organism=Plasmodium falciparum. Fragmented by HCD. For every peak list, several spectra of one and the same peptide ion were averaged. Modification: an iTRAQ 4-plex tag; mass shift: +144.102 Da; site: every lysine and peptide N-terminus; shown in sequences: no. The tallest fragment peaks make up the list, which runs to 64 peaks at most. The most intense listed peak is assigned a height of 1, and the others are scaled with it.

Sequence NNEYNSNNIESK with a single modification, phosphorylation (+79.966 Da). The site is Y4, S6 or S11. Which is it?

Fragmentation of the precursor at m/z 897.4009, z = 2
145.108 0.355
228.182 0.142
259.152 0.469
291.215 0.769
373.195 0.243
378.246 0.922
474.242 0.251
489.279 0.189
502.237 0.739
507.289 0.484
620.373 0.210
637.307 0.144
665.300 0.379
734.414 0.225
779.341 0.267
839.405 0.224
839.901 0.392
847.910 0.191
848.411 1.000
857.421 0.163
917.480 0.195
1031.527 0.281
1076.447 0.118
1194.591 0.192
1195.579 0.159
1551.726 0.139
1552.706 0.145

Putting the modification on S6 matches b4 at 665.300 and b5 at 779.341; putting it on Y4 does not. The modification must be on S6, not on S11, to fit y2 at 378.246, y3 at 507.289 and y5 at 734.414. S6 is the site: NNEYNS(ph)NNIESK.

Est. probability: 0.99
Peak labels: precursor-H3PO4(2+) = 848.411, y2 = 378.246, y1 = 291.215, b3 = 502.237, y3 = 507.289, b1 = 259.152, b4 = 665.300, intact tag = 145.108, y8-H3PO4 = 1031.527, b5 = 779.341, a3 = 474.242, b2 = 373.195, y5 = 734.414, y4 = 620.373, y7-H3PO4 = 917.480, y9-H3PO4 = 1194.591, y3-H2O = 489.279, y9-H3PO4+i = 1195.579, a4 = 637.307, b8-H3PO4 = 1076.447